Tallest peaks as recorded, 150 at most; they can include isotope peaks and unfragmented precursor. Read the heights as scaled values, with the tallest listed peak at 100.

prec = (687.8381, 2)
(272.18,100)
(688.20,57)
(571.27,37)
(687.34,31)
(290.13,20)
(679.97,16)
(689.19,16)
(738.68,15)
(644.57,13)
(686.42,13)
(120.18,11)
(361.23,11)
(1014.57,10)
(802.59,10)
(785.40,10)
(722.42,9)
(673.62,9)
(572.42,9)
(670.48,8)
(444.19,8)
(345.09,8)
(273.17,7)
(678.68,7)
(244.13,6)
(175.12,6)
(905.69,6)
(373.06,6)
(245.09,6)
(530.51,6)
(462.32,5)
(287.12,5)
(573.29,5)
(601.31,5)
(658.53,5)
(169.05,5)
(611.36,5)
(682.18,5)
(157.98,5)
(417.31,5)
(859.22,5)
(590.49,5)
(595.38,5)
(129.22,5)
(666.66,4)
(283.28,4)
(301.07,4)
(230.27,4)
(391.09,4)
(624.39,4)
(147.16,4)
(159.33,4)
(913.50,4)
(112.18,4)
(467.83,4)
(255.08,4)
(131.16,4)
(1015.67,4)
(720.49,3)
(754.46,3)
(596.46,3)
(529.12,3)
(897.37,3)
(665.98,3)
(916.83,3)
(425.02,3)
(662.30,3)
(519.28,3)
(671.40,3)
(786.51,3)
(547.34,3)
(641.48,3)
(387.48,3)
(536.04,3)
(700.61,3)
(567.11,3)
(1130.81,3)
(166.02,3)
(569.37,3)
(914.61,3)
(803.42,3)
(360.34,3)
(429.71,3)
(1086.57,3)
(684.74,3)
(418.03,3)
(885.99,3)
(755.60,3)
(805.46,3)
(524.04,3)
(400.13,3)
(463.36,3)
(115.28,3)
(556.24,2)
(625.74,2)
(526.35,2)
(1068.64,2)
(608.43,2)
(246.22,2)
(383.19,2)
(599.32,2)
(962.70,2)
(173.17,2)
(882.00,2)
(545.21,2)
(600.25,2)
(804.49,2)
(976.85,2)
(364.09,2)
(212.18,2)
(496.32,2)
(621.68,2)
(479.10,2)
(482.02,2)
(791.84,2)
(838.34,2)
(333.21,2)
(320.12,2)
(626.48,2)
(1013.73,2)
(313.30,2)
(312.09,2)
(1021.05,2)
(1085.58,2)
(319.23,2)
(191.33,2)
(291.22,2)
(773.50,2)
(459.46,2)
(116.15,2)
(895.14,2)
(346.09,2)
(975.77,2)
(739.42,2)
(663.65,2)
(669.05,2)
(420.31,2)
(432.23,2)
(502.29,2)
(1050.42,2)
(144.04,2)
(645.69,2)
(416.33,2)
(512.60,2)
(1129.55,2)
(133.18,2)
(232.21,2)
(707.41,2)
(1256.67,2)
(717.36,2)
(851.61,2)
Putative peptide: AAFATQVDPSDPR
Chance of being right: 0.99
Mods: none
Molecular formula: C59H91N17O21
Calculated mass: 1373.6575 Da
Error: +3.0 ppm
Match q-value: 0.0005
Neutral mass: 1373.662 Da
Residues the ladder does not order: A1-F3, V7-D8, P9-D11
Fragment annotation:
y1	175.12
y2	272.18
y5	571.27
y7	785.40
y8	913.50
y9	1014.57
b3	290.13
b4	361.23
b5	462.32
b5-H2O	444.19
b11-NH3	1086.57
a4	333.21
immonium F	120.18
y5 isotope	572.42
y8 isotope	914.61
y9 isotope	1015.67

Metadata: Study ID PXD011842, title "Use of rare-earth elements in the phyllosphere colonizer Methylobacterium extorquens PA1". This one is from Methylorubrum extorquens PA1. Digestion was done with trypsin. For these measurements the instrument was Orbitrap Fusion and fragmentation was done by HCD. Expect fragment mass errors of up to 0.5 m/z.